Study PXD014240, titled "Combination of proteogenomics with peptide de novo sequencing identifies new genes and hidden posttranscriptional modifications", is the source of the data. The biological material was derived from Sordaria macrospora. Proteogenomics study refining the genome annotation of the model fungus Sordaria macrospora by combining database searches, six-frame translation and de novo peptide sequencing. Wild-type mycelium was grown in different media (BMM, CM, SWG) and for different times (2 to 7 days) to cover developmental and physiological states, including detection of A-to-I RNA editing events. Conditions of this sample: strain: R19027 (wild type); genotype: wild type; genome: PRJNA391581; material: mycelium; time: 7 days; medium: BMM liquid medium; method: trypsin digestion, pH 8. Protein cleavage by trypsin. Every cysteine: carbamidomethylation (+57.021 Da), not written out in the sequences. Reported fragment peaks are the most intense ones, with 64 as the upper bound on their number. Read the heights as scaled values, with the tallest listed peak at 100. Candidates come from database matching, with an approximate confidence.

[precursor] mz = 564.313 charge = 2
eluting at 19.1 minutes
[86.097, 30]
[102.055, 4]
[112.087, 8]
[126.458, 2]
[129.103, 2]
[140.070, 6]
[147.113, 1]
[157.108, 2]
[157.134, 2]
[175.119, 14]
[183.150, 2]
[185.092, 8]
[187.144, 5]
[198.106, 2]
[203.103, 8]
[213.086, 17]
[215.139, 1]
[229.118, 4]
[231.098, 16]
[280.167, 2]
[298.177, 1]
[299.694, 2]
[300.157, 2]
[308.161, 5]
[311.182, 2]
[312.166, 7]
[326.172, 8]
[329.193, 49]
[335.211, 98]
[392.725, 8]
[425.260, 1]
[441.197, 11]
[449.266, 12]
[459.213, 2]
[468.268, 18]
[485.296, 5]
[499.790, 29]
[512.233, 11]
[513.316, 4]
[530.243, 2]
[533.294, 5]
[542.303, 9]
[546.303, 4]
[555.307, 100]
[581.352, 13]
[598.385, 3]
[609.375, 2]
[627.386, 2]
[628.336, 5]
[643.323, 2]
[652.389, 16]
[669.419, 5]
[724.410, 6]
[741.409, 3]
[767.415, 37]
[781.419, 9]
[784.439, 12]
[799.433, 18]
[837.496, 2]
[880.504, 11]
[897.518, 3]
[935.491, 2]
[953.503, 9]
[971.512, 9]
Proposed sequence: ETIDAIRPGR
Confidence in the match: 0.99
Other possibilities: none found
PTMs: none; Formula: C47H82N16O16; Calculated monoisotopic mass: 1126.6095 Da; Cleavages seen: 8 of 9; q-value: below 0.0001; Protein: Xaa-Pro aminopeptidase (SMACR_02260, A0A8S8ZKV1); Residues: 361-370; Species: Sordaria macrospora; Observed mass: 1126.611 Da; Residues whose order the peaks leave open: P8-G9
Ions assigned: 175.119 = y1, 329.193 = y3, 485.296 = y4, 598.385 = y5, 299.694 = y5++, 669.419 = y6, 335.211 = y6++, 784.439 = y7, 392.725 = y7++, 897.518 = y8, 449.266 = y8++, 499.790 = y9++, 231.098 = b2, 459.213 = b4, 530.243 = b5, 643.323 = b6, 799.433 = b7, 953.503 = b9, 157.108 = y1-H2O, 311.182 = y3-H2O, 312.166 = y3-NH3, 468.268 = y4-NH3, 581.352 = y5-NH3, 652.389 = y6-NH3, 767.415 = y7-NH3, 880.504 = y8-NH3, 213.086 = b2-H2O, 326.172 = b3-H2O, 441.197 = b4-H2O, 512.233 = b5-H2O, 781.419 = b7-H2O, 935.491 = b9-H2O, 102.055 = a1, 203.103 = a2, 555.307 = precursor-H2O++, 187.144 = int(TI-CO), 215.139 = int(TI), 229.118 = int(ID), 300.157 = int(IDA), 86.097 = L/I immonium, 112.087 = R-NH3 immonium